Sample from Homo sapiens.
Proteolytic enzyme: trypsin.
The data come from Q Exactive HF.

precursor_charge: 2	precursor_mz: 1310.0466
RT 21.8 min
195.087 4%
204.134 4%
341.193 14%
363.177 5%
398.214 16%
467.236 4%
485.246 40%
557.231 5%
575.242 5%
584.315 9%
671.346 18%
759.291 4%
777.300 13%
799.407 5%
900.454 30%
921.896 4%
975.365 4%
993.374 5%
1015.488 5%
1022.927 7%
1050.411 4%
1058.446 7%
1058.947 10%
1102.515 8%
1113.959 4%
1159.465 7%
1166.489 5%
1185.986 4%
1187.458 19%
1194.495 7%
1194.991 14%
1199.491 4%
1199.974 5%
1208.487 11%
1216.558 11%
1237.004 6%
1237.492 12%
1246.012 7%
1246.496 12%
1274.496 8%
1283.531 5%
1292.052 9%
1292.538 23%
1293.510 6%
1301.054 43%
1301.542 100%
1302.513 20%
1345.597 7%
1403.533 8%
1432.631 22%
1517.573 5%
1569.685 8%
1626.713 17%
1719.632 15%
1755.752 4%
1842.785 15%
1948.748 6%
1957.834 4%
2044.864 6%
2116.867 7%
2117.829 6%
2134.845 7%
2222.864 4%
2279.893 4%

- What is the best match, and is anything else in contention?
  GSSGSQASDSEGHSENSDTQSVSGHGK
Assignment confidence: confident, 99%

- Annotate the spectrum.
  internal-GH = 195.087, y2 = 204.134, y3 = 341.193, y4 = 398.214, y5-H2O = 467.236, y5 = 485.246, b7-H2O = 557.231, b7 = 575.242, y6 = 584.315, y7 = 671.346, b16++ = 759.291, b9 = 777.300, y8 = 799.407, y9 = 900.454, y18++ = 921.896, b11-H2O = 975.365, b11 = 993.374, y10 = 1015.488, y20++ = 1022.927, y21++ = 1058.446, y21++ iso1 = 1058.947, y11 = 1102.515, y22-NH3++ = 1113.959, a13 = 1159.465, y24-NH3++ = 1185.986, b13 = 1187.458, y24++ = 1194.495, y24++ iso1 = 1194.991, b25-NH3++ = 1199.974, b25++ = 1208.487, y12 = 1216.558, a14 = 1246.496, b14 = 1274.496, p-NH3++ = 1301.542, y13 = 1345.597, b15 = 1403.533, y14 = 1432.631, b16 = 1517.573, y15 = 1569.685, y16 = 1626.713, b18 = 1719.632, y17 = 1755.752, y18 = 1842.785, b20 = 1948.748, y20 = 2044.864, b22-NH3 = 2117.829, b22 = 2134.845

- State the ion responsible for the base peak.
  m/z 1301.542 corresponds to p-NH3++, i.e. the whole peptide after loss of ammonia.